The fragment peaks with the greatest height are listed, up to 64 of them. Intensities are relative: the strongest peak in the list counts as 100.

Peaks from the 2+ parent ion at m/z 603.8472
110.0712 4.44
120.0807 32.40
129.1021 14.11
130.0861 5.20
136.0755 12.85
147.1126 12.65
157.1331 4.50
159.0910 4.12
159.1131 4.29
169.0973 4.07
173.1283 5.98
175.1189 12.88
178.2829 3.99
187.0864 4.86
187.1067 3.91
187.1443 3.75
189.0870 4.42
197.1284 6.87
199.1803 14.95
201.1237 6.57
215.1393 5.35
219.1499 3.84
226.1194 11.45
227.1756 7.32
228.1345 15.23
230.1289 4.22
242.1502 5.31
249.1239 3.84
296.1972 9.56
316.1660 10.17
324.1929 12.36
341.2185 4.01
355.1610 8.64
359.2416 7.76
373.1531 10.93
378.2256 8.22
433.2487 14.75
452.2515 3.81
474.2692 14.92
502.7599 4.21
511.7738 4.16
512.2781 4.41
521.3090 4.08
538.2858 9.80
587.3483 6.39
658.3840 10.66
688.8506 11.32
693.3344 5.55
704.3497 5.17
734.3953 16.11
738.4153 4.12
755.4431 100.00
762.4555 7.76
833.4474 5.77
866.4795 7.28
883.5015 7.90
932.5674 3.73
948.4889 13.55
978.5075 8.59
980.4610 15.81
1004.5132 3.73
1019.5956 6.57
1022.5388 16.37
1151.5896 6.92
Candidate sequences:
  (pyro)-QLVQPAIDLAR [99%]
Mods: cyclisation to pyroglutamate on the N-terminus
Molecular formula: C54H91N15O16
Calculated monoisotopic mass: 1205.6768 Da
Bonds covered: 7 of 10
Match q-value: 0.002
Neutral mass: 1205.680 Da
Ion assignments:
175.1189  y1
359.2416  y3
474.2692  y4
587.3483  y5
658.3840  y6
755.4431  y7
378.2256  y7(2+)
883.5015  y8
324.1929  b3
452.2515  b4
738.4153  y7-NH3
866.4795  y8-NH3
433.2487  y8-H2O(2+)
197.1284  a2
296.1972  a3
341.2185  int. LVQ

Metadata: Protease: trypsin. Analysis was carried out on Orbitrap Fusion Lumos.